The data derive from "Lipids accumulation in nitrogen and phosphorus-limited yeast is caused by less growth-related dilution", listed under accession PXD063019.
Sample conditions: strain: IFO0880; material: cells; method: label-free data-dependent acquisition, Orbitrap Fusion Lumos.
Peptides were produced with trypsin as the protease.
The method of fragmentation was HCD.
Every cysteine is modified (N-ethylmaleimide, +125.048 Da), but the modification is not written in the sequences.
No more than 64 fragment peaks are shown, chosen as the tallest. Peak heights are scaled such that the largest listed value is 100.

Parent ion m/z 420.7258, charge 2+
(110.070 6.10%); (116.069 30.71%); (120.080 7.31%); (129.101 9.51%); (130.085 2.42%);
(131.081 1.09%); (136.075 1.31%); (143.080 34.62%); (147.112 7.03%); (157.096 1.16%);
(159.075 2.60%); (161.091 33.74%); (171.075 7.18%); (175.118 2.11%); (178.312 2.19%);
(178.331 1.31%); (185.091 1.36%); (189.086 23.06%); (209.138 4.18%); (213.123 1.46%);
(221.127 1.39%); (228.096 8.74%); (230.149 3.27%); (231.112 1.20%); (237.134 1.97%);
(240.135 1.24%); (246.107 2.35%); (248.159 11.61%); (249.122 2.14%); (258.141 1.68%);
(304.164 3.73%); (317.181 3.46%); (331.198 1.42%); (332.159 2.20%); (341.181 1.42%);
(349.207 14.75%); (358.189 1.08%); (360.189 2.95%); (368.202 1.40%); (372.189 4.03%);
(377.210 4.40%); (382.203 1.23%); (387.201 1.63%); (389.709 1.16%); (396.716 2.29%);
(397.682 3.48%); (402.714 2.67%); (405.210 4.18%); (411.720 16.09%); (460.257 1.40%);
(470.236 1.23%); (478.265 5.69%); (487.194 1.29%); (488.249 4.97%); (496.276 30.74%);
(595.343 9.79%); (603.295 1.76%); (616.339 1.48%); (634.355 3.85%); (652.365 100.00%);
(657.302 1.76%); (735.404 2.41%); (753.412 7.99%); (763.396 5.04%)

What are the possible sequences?
* STGVFTTK (99%)

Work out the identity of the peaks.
[(120.08, "Imm-F"), (129.10, "y1-H2O"), (130.09, "y1-NH3"), (131.08, "internal-TG-CO"), (147.11, "y1"), (157.10, "internal-GV"), (159.08, "internal-TG"), (161.09, "a2"), (171.08, "b2-H2O"), (189.09, "b2"), (221.13, "internal-FT-CO"), (228.10, "b3-H2O"), (230.15, "y2-H2O"), (231.11, "internal-FT-H2O"), (240.14, "internal-TGV-H2O"), (246.11, "b3"), (248.16, "y2"), (249.12, "internal-FT"), (258.14, "internal-TGV"), (304.16, "internal-GVF"), (331.20, "y3-H2O"), (349.21, "y3"), (368.20, "y7-H2O²⁺"), (377.21, "y7²⁺"), (405.21, "internal-TGVF"), (411.72, "parent-H2O²⁺"), (478.27, "y4-H2O"), (496.28, "y4"), (595.34, "y5"), (634.36, "y6-H2O"), (652.37, "y6"), (735.40, "y7-H2O"), (753.41, "y7")]

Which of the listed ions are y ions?
y1, y2, y3, y4, y5, y6 and y7.

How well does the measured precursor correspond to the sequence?
Error in ppm: -2.2 (calculated m/z 420.7267).

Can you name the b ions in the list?
b2 and b3.

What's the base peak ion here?
Ion y6 is the peak at m/z 652.365: the last 6 residues (GVFTTK), charge 1+.